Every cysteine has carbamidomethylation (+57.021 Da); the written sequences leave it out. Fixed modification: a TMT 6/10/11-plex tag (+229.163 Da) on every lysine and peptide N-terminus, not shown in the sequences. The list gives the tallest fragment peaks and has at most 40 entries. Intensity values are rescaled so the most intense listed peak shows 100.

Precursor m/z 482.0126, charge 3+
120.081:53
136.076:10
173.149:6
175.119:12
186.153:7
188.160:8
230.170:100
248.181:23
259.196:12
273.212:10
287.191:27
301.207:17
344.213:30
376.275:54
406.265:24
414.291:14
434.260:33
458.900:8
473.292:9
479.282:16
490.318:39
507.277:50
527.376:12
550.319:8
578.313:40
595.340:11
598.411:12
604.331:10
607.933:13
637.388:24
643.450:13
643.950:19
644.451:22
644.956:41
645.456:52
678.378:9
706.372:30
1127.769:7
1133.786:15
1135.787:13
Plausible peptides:
* ALIALKK (75%)
* ALLALKK (15%)
These differ only by I and L, which have the same mass.
Observed mass: 1443.016 Da
Matched peaks for the first candidate: 230.170 [whole tag], 273.212 [a1], 301.207 [b1], 376.275 [y1], 414.291 [b2], 527.376 [b3], 598.411 [b4]

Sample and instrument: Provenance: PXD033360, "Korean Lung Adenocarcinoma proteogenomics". The sample comes from Homo sapiens. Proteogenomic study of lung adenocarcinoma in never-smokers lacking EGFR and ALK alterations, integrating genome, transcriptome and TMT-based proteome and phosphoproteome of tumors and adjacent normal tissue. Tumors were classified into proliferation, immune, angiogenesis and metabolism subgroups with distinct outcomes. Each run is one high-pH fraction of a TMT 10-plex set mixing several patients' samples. Experimental condition: material: lung tissue; clinical group: never-smoker lung adenocarcinoma without EGFR or ALK alteration; extract: tryptic peptides, high-pH reversed-phase fraction, global proteome; fraction: 18. Proteolysis was carried out with trypsin. The instrument was Q Exactive, and the fragmentation method was HCD.